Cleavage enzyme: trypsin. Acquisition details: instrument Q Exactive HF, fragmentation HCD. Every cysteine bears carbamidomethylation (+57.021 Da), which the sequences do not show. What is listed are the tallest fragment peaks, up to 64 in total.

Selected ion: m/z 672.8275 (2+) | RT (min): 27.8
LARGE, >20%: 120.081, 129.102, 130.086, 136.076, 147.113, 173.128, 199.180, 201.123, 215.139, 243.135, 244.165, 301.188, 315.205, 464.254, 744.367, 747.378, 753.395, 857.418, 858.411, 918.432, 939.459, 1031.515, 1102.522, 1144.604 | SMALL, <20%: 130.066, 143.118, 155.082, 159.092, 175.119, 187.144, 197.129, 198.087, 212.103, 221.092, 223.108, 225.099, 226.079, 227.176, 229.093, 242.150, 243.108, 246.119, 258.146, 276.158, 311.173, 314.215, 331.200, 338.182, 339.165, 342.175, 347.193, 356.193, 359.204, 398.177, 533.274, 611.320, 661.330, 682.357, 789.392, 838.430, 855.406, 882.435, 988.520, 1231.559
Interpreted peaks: 147.113 (y1+) | 244.165 (y2+) | 301.188 (y3+) | 464.254 (y4+) | 611.320 (y5+) | 682.357 (y6+) | 753.395 (y7+) | 882.435 (y8+) | 939.459 (y9+) | 1102.522 (y10+) | 1231.559 (y11+) | 243.135 (b2+) | 129.102 (y1-H2O+) | 130.086 (y1-NH3+) | 215.139 (a2+) | 120.081 (imm. F) | 136.076 (imm. Y)
Matches:
1. IEYGEAAFYGPK: 99%
Calculated monoisotopic mass: 1343.6398 Da
Error: +0.5 ppm
Share of listed intensity explained: 41%
Bonds covered: 11 of 11
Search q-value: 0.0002
Order not shown by the fragments: none